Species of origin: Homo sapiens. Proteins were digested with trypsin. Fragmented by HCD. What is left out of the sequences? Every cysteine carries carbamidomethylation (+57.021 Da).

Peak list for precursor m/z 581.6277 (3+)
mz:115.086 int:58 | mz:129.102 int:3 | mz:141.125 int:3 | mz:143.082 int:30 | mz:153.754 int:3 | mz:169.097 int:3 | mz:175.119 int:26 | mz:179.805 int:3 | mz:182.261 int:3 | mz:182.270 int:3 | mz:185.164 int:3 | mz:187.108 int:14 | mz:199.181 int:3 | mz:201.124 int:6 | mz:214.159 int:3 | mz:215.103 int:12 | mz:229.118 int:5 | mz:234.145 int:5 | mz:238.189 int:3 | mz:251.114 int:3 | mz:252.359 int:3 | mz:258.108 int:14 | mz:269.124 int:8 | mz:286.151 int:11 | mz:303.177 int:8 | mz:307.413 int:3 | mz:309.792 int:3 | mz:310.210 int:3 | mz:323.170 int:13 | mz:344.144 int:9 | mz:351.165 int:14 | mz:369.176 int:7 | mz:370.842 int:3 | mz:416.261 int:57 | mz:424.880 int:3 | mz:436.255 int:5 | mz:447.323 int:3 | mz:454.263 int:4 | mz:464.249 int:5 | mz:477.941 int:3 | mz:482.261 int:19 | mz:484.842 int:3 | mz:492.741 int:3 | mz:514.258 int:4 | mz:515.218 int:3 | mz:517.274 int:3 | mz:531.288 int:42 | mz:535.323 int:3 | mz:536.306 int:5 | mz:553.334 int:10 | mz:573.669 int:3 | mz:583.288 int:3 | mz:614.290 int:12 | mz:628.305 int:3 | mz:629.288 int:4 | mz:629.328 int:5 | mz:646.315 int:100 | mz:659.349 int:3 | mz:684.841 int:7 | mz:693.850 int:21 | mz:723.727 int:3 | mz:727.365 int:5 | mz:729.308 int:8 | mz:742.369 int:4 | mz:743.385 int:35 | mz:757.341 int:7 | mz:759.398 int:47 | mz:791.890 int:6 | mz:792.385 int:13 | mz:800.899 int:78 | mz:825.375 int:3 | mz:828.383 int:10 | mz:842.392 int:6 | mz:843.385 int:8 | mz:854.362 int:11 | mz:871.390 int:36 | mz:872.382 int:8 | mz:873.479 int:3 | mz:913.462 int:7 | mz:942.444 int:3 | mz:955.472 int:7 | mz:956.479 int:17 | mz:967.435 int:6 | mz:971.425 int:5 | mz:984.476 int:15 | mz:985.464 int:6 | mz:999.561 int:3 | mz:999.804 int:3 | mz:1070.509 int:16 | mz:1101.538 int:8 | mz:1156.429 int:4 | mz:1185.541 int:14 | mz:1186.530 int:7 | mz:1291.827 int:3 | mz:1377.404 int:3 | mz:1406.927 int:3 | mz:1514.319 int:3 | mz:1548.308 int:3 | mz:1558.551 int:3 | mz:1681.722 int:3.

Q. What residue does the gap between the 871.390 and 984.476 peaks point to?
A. The match is leucine or isoleucine (L/I): gap 113.086, residue mass 113.084.

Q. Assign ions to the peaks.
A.
175.119 y1 +R
303.177 y2 +Q
416.261 y3 +L
531.288 y4 +D
646.315 y5 +D
759.398 y6 +L
629.328 y10²⁺
693.850 y11²⁺ +E
743.385 y12²⁺ +V
800.899 y13²⁺ +D
143.082 b1 +(+43.01)-V
258.108 b2 +D
757.341 b6
871.390 b7 +N
984.476 b8 +L
492.741 b8²⁺
286.151 y2-NH3
514.258 y4-NH3
628.305 y5-H2O
629.288 y5-NH3
742.369 y6-NH3
684.841 y11-H2O²⁺
791.890 y13-H2O²⁺
792.385 y13-NH3²⁺
854.362 b7-NH3
115.086 a1
956.479 a8
187.108 int DV-CO
201.124 int VE-CO
215.103 int DV
229.118 int VE
344.144 int DVE
515.218 int ERDN

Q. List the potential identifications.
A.
1. (+43.01)-VDVERDNLLDDLQR (prob. 0.99)

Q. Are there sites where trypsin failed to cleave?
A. After R5; 1 in total.

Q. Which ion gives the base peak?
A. m/z 646.315 corresponds to y5, i.e. the last 5 residues (DDLQR), charge 1+.